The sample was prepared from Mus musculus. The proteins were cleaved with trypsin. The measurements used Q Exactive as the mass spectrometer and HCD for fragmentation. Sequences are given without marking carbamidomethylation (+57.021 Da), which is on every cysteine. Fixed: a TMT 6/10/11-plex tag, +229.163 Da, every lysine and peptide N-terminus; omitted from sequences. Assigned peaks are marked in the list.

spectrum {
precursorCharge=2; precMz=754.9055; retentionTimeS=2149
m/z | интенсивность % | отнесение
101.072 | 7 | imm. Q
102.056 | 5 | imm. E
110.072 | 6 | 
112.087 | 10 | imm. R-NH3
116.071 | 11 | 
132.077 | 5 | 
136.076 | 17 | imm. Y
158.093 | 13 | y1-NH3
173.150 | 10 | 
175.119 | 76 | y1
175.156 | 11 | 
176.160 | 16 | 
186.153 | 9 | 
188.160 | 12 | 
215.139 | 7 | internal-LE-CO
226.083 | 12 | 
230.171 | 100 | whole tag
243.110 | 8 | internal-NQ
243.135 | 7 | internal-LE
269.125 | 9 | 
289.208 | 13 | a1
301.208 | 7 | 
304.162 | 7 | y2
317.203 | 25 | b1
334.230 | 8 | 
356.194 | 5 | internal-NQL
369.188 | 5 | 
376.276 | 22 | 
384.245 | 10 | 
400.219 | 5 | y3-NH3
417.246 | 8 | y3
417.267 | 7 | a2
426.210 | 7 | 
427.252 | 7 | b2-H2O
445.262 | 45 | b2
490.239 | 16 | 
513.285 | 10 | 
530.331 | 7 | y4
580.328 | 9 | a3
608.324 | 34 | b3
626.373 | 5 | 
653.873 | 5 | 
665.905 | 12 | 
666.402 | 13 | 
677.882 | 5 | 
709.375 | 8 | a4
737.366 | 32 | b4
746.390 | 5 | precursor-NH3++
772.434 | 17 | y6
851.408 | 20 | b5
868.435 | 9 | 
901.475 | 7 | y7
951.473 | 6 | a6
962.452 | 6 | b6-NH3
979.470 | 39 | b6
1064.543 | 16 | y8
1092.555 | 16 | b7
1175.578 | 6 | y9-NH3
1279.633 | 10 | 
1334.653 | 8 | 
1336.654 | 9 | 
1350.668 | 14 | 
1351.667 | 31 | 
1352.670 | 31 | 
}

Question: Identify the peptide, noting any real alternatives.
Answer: SQYENQLLER
Confidence: 90%

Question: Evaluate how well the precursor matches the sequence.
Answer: Computed m/z 754.8990, giving +8.7 ppm error.

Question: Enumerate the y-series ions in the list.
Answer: y1, y2, y3, y4, y6, y7 and y8.